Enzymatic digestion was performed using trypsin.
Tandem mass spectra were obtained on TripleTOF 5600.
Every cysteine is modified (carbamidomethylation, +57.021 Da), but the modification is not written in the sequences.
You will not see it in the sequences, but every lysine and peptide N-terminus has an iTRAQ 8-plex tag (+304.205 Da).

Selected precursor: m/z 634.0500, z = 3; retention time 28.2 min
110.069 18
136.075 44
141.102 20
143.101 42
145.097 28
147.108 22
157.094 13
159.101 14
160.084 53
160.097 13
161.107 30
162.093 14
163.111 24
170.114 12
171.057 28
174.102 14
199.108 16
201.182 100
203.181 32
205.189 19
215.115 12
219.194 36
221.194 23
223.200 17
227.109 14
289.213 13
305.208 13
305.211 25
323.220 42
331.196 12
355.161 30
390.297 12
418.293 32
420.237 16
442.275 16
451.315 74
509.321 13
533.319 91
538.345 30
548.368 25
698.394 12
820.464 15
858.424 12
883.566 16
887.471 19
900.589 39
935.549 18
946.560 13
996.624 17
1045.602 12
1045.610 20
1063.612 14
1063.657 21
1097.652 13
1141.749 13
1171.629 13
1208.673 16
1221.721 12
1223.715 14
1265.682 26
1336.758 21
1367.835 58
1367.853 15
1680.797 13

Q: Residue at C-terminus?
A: K, lysine.

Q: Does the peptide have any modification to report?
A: Nope.

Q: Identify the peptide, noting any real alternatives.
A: LDPEQLPVRPK - 99%

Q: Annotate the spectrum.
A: 533.319: b2; 451.315: y1; 1367.835: y9; 900.589: y5; 418.293: b1; 355.161: int PEQ; 548.368: y2; 305.211: tag ion; 887.471: b5; 883.566: y5-NH3; 390.297: a1

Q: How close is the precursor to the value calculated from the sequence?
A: A theoretical m/z of 634.0540 puts the error at -6.4 ppm.

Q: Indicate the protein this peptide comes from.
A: CD2-associated protein (Cd2ap, Q9JLQ0), residues 447 to 457.

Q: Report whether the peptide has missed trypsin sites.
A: Count: 0.